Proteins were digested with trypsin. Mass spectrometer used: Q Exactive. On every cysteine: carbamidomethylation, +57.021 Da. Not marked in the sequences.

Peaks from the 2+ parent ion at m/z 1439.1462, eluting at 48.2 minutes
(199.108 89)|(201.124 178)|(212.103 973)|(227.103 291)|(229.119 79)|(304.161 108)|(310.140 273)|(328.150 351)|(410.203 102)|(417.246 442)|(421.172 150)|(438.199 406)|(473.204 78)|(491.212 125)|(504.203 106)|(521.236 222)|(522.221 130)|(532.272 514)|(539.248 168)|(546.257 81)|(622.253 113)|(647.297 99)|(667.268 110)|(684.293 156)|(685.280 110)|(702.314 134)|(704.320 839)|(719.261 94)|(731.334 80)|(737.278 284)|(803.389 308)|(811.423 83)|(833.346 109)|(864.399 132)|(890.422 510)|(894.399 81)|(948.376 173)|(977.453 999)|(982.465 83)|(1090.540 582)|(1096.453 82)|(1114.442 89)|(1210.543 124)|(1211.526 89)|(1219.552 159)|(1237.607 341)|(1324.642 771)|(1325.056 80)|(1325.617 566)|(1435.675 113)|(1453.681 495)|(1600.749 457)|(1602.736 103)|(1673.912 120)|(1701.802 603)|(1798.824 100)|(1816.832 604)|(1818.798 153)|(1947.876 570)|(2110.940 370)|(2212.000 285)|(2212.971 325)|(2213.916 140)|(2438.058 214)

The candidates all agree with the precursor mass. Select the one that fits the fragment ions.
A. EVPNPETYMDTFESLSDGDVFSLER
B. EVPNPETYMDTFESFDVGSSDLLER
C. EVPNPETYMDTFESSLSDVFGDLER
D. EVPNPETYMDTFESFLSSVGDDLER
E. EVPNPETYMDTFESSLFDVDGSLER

Answer: D
b and y ions with a match: 14 for A, 15 for B, 15 for C, 21 for D and 15 for E.

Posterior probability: 99%
Annotated peaks:
internal-PE-CO	199.11
a2	201.12
internal-PN	212.10
internal-PE	227.10
b2	229.12
y2	304.16
internal-PET-H2O	310.14
internal-PET	328.15
y3	417.25
internal-PNPE	438.20
internal-PETY	491.21
y4	532.27
internal-PNPET	539.25
internal-PETYM	622.25
y5	647.30
internal-PNPETY	702.31
y6	704.32
internal-PETYMD	737.28
y7	803.39
y8	890.42
y9	977.45
y10	1090.54
y21-H2O^2	1210.54
y21^2	1219.55
y11	1237.61
y12	1324.64
y13-H2O	1435.68
y13	1453.68
y14	1600.75
y15	1701.80
y16-H2O	1798.82
y16	1816.83
y17	1947.88
y18	2110.94
y19	2212.00
b20-H2O	2212.97
y21	2438.06